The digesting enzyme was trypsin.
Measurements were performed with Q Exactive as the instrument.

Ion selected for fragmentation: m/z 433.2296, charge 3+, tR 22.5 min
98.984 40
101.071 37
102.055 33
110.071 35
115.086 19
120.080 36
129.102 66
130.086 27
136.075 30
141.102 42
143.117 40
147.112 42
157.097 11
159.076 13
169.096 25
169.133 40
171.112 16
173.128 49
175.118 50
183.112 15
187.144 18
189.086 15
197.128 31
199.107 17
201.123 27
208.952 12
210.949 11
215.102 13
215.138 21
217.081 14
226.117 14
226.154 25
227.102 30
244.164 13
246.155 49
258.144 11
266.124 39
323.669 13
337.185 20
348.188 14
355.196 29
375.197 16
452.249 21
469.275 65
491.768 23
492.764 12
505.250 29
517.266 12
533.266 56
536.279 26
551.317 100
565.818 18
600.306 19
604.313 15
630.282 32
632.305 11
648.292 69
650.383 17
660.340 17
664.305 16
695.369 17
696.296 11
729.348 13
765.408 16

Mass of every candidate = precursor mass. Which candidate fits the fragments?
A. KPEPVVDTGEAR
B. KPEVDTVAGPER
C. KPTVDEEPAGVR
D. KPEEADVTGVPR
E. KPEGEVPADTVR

It's A: KPEPVVDTGEAR.

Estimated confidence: very high, 99%
Peak identities:
- 102.055: imm E
- 169.096: b3-H2O 2+
- 175.118: y1
- 226.154: b2
- 246.155: y2
- 337.185: b3-H2O
- 355.196: b3
- 375.197: y3
- 452.249: b4
- 533.266: y5
- 551.317: b5
- 630.282: y6-H2O
- 648.292: y6
- 650.383: b6
- 729.348: y7-H2O
- 765.408: b7